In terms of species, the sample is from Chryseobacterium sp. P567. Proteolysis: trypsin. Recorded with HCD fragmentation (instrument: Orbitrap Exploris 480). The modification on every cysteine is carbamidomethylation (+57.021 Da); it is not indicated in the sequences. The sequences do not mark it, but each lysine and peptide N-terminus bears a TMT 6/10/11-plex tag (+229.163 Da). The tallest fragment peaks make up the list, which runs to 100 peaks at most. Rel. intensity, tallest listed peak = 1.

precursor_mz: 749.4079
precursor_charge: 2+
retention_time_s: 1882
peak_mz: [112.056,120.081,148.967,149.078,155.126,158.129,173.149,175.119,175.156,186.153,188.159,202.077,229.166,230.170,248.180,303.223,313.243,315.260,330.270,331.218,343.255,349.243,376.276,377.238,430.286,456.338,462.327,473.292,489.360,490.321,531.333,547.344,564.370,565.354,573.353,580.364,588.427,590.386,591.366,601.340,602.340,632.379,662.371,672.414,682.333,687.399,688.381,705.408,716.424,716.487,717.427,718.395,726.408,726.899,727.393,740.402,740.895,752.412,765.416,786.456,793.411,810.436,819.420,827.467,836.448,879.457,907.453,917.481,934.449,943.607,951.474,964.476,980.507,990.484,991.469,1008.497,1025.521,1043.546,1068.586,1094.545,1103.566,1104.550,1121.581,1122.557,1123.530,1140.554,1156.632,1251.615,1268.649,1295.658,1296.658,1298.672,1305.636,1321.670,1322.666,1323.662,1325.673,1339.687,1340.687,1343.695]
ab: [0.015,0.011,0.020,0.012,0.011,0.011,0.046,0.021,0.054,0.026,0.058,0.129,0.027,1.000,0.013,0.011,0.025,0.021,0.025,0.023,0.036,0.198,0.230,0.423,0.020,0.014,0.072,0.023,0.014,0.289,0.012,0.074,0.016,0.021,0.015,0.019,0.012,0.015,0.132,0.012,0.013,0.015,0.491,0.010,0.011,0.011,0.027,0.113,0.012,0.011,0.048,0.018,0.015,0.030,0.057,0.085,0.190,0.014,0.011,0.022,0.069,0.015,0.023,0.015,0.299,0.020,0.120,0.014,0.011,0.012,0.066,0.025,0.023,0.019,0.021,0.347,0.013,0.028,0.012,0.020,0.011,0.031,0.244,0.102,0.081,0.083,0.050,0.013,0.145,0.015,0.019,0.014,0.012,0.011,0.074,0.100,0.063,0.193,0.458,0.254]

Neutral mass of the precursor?
Multiplying (m/z − 1.00728) by 2 gives a neutral mass of 1496.801 Da.

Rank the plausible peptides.
FLGDMNTNK
Match probability: 99%

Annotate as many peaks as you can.
230.170 is tag ion, 662.371 is b4, 377.238 is b1, 1008.497 is b7, 836.448 is y5, 490.321 is b2, 1121.581 is y8, 376.276 is y1, 349.243 is a1, 740.895 is precursor-NH3^2, 591.366 is y3, 907.453 is b6, 705.408 is y4, 740.402 is precursor-H2O^2, 547.344 is b3, 462.327 is a2, 793.411 is b5, 951.474 is y6, 688.381 is y4-NH3, 980.507 is a7, 473.292 is y2-NH3, 819.420 is y5-NH3, 991.469 is b7-NH3, 879.457 is a6, 990.484 is b7-H2O, 573.353 is y3-H2O, 765.416 is a5, 687.399 is y4-H2O, 934.449 is y6-NH3, 1103.566 is y8-H2O, 120.081 is immonium F